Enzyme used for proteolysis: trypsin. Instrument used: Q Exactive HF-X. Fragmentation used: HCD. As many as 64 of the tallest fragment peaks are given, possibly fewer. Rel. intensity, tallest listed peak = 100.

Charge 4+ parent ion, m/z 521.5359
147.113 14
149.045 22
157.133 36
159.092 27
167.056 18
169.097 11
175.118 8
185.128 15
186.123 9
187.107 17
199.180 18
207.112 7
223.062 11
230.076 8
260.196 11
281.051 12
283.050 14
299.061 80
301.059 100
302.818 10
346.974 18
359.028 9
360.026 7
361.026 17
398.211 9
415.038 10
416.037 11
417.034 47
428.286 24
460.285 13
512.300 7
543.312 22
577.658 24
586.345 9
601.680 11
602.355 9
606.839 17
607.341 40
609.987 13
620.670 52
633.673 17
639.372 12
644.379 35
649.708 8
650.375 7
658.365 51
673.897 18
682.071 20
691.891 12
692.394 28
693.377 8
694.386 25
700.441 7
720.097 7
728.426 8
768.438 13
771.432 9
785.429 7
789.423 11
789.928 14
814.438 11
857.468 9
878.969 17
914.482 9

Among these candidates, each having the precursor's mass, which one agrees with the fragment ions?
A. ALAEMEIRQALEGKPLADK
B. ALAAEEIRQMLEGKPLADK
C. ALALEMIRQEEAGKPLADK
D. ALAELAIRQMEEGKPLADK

The answer is B, ALAAEEIRQMLEGKPLADK. Matched b and y ion counts: 8 for A, 11 for B, 7 for C and 8 for D.

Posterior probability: 99%
Peak identities:
147.113 y1
157.133 a2
185.128 b2
543.312 y5
609.987 y16(3+)
633.673 y17(3+)
693.377 y12(2+)
728.426 y7
814.438 y14(2+)
857.468 y8
878.969 y15(2+)
914.482 y16(2+)